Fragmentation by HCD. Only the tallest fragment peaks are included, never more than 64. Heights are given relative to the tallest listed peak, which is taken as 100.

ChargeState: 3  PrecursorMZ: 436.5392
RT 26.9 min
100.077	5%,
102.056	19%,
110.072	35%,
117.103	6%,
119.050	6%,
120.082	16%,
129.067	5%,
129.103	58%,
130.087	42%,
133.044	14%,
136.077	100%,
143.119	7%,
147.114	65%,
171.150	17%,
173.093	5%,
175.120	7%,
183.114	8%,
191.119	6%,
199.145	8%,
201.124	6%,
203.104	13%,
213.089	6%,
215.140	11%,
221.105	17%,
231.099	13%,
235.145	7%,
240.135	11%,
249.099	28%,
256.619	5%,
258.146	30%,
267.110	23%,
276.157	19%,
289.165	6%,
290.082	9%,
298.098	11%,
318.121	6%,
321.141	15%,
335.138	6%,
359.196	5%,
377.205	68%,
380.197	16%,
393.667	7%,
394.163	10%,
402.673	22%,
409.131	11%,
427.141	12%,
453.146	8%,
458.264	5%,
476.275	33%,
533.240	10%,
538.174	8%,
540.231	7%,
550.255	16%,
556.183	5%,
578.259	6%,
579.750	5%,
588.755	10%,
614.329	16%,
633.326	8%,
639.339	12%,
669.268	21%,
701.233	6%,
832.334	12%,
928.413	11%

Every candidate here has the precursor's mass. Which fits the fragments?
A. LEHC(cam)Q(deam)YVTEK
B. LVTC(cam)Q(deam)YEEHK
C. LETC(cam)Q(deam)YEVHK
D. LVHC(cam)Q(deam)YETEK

Answer: A (LEHC(cam)Q(deam)YVTEK). Ion matches (b and y): 12 for A, 1 for B, 2 for C and 3 for D.

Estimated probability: 0.99
Fragment annotation: 136.08 = immonium Y, 377.21 = y3, 147.11 = y1, 129.10 = y1-H2O, 130.09 = y1-NH3, 110.07 = immonium H, 476.28 = y4, 258.15 = y2-H2O, 249.10 = internal EH-H2O, 267.11 = internal EH, 669.27 = b5, 276.16 = y2, 102.06 = immonium E, 380.20 = b3, 133.04 = immonium C(cam), 231.10 = internal TE, 203.10 = internal TE-CO, 639.34 = y5, 427.14 = internal EHC(cam), 832.33 = b6, 409.13 = internal EHC(cam)-H2O, 298.10 = internal HC(cam), 928.41 = y7, 215.14 = a2, 588.76 = y9-H2O²⁺, 533.24 = y8²⁺, 290.08 = internal C(cam)Q(deam), 453.15 = internal C(cam)Q(deam)Y, 183.11 = internal VT-H2O, 540.23 = b4, 213.09 = internal TE-H2O, 335.14 = b5²⁺, 201.12 = internal VT, 458.26 = y4-H2O, 556.18 = internal EHC(cam)Q(deam), 359.20 = y3-H2O